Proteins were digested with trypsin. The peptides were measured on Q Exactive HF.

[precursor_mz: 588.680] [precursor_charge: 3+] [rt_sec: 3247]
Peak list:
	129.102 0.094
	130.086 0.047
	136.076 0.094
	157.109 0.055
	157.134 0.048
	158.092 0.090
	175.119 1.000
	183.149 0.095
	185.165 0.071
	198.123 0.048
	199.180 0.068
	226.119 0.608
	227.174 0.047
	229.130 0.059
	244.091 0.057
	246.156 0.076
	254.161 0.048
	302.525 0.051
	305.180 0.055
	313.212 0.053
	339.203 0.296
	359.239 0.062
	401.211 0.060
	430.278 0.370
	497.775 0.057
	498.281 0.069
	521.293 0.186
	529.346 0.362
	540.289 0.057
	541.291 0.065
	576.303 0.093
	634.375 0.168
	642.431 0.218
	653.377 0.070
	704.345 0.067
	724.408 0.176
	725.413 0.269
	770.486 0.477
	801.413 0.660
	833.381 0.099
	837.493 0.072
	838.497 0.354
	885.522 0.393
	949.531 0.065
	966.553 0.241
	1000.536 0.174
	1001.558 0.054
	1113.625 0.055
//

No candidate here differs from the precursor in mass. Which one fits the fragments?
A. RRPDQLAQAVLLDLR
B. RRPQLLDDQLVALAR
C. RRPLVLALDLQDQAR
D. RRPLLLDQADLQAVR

The answer is B. How many b and y ions match? 3 for A, 13 for B, 4 for C and 3 for D.

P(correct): 99%
Fragment assignments: 157.109 b2 2+, 158.092 y1-NH3, 175.119 y1, 198.123 int PQ-CO, 199.180 int LL-CO, 226.119 int PQ, 227.174 int LL, 229.130 y2-NH3, 244.091 int DQ, 246.156 y2, 254.161 int RP, 313.212 b2, 339.203 int PQL, 359.239 y3, 430.278 y4, 497.775 b8 2+, 498.281 b8 2+ iso1, 521.293 b4-NH3, 529.346 y5, 634.375 b5-NH3, 642.431 y6, 770.486 y7, 885.522 y8, 1000.536 y9, 1113.625 y10